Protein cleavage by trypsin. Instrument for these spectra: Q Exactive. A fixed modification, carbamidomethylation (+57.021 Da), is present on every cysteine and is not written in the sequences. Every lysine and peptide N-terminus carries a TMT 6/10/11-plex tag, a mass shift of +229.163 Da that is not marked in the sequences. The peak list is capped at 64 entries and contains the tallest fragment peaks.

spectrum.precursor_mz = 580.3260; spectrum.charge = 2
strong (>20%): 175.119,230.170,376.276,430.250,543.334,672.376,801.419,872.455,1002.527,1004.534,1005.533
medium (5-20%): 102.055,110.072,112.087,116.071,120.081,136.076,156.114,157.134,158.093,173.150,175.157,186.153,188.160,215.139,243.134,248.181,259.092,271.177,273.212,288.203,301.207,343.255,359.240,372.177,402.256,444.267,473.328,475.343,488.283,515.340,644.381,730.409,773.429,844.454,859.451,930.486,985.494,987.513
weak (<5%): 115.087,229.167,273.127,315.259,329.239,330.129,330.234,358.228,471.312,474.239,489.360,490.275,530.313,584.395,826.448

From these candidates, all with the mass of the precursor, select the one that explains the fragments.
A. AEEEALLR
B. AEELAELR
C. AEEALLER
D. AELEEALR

Result: D, AELEEALR. Matching b and y ions: 7 for A, 9 for B, 5 for C and 12 for D.

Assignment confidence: confident
Fragment annotation: intact tag at 230.170; y1+ at 175.119; b5+ at 801.419; b4+ at 672.376; b2+ at 430.250; b3+ at 543.334; b6+ at 872.455; y3+ at 359.240; y1-NH3+ at 158.093; imm E at 102.055; b1+ at 301.207; y6+ at 730.409; y4+ at 488.283; a5+ at 773.429; a1+ at 273.212; a4+ at 644.381; y7+ at 859.451; a2+ at 402.256; y2-NH3+ at 271.177; imm R-NH3 at 112.087; a3+ at 515.340; int(EL) at 243.134; int(ELE) at 372.177; y2+ at 288.203; int(EE) at 259.092; int(EL-CO) at 215.139; int(EEA) at 330.129